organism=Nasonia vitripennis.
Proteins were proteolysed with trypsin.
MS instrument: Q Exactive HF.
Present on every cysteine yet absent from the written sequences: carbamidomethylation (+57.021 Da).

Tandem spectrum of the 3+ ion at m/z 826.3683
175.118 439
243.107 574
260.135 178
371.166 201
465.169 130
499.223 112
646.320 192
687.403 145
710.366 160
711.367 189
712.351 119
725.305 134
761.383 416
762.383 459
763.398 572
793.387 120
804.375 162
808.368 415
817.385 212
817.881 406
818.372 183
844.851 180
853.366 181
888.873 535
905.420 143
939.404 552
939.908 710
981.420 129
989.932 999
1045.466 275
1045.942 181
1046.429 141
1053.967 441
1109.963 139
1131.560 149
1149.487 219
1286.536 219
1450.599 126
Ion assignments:
y1 175.118
y5 646.320
y7 905.420
y9 1149.487
y10 1286.536
y11(2+) 725.305
y13(2+) 853.366
y14(2+) 888.873
y15(2+) 939.404
y16(2+) 989.932
y17(2+) 1053.967
b3 243.107
b4 371.166
b5 499.223
y13-17(2+) 844.851
y16-17(2+) 981.420
y15(2+)+i 939.908
Hits:
#1 AGNQQTTAQQYHDEMQSQQQR [99%]
Mods: none; Calculated monoisotopic mass: 2476.0786 Da; Explained intensity: 55%; Bond coverage: 12 of 20; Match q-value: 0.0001